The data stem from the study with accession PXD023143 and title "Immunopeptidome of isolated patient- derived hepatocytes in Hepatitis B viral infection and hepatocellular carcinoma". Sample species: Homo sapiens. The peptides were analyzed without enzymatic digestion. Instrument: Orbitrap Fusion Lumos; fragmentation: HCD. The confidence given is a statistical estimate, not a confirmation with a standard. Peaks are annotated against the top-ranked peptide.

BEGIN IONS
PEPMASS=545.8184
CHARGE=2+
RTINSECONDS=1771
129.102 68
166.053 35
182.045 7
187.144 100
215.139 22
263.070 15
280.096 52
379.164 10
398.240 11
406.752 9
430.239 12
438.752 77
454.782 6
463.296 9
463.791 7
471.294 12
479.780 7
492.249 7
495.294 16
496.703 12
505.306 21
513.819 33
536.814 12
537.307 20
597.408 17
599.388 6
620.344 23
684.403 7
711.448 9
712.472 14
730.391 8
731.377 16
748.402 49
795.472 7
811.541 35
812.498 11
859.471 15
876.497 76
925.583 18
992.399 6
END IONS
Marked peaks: [(166.053, "y1"), (187.144, "a2"), (215.139, "b2"), (263.070, "y2-NH3"), (280.096, "y2"), (379.164, "y3"), (406.752, "y7-CH4SO++"), (430.239, "y7-NH3++"), (438.752, "y7++"), (454.782, "b8-NH3++"), (463.296, "b8++"), (471.294, "b4"), (492.249, "y4"), (495.294, "y8++"), (513.819, "prec-CH4SO++"), (536.814, "prec-H2O++"), (537.307, "prec-NH3++"), (599.388, "b5"), (620.344, "y5"), (684.403, "y6-CH4SO"), (712.472, "b6"), (731.377, "y6-NH3"), (748.402, "y6"), (811.541, "b7"), (812.498, "y7-CH4SO"), (859.471, "y7-NH3"), (876.497, "y7"), (925.583, "b8")]
Match: TLKQKLVNM(+15.99)
Match probability: 99%
Alternatives: none
Formula: C47H87N13O14S | Calculated monoisotopic mass: 1089.6216 Da | Precursor error: +0.6 ppm | Bond coverage: 8 of 8